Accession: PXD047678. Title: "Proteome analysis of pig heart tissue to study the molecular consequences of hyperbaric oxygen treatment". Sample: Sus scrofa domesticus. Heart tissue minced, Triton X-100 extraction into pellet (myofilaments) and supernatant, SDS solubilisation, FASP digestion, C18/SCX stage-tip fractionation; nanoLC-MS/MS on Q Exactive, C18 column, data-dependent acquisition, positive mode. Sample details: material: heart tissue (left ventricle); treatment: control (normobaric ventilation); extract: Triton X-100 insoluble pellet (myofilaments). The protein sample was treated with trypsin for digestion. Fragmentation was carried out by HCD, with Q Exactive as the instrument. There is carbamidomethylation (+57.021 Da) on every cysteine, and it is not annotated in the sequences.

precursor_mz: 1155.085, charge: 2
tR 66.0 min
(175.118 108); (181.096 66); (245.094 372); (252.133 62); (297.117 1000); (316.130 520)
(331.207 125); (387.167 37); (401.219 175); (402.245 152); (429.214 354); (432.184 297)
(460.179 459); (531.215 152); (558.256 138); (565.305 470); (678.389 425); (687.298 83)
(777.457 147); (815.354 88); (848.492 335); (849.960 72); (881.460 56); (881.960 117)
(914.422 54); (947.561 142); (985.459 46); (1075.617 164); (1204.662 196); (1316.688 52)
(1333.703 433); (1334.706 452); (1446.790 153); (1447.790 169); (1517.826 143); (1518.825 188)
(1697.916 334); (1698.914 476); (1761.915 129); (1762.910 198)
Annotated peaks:
* 175.118 = y1
* 245.094 = int PM[Oxidation]
* 297.117 = b3-NH3
* 316.130 = int APM[Oxidation]
* 331.207 = y3
* 387.167 = int APM[Oxidation]A
* 402.245 = y4
* 429.214 = int PM[Oxidation]AI
* 460.179 = b4-NH3
* 531.215 = b5-NH3
* 558.256 = int PM[Oxidation]AIE
* 565.305 = y5
* 678.389 = y6
* 687.298 = int PM[Oxidation]AIEE
* 777.457 = y7
* 848.492 = y8
* 881.460 = y16^2
* 881.960 = y16^2 M+1
* 947.561 = y9
* 1075.617 = y10
* 1204.662 = y11
* 1316.688 = y12-NH3
* 1333.703 = y12
* 1334.706 = y12 M+1
* 1446.790 = y13
* 1447.790 = y13 M+1
* 1517.826 = y14
* 1518.825 = y14 M+1
* 1697.916 = y16-CH4SO
* 1698.914 = y16-CH4SO M+1
* 1761.915 = y16
* 1762.910 = y16 M+1
Shortlist:
- QGQYAPM[Oxidation]AIEEQVAVIYAGVR	almost certain, 99%
Elemental formula: C102H161N27O32S
Calculated monoisotopic mass: 2308.1522 Da
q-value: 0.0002
Residues whose order the peaks leave open: Q1-A5, P6-M7, G19-V20